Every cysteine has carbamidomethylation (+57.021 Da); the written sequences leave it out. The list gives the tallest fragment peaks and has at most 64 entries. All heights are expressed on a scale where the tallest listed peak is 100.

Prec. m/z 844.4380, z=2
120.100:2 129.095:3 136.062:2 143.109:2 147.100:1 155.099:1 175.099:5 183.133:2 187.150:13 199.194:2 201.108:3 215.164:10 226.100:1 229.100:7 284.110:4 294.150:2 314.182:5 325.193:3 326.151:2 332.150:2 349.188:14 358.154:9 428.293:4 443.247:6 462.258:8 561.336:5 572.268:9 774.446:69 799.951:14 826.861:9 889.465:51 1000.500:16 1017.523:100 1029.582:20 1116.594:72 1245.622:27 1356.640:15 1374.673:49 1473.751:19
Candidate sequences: {"TIVEEVQDGK(fo)VISSR": "highly likely"}
Molecular formula: C71H122N20O27 | Calculated monoisotopic mass: 1686.8788 Da | Share of listed intensity explained: 77% | Backbone bonds with an ion: 10 of 14 | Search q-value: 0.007 | Source protein: Keratin, type I cytoskeletal 17 (KRT17, Q04695) | Neutral mass: 1686.861 Da | Residues whose order the peaks leave open: T1-I2, G9-K10, S13-R15
Explained peaks:
349.188: y3
462.258: y4
561.336: y5
774.446: y7
889.465: y8
1017.523: y9
1116.594: y10
1245.622: y11
1374.673: y12
1473.751: y13
443.247: b4
332.150: y3-NH3
1000.500: y9-NH3
1356.640: y12-H2O

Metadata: Sample: Homo sapiens. The sample: material: skin tissue, formalin-fixed paraffin-embedded, laser-capture microdissected; clinical group: cutaneous squamous cell carcinoma tumor. Proteins were subjected to digestion with trypsin. Instrument for these spectra: LTQ Orbitrap.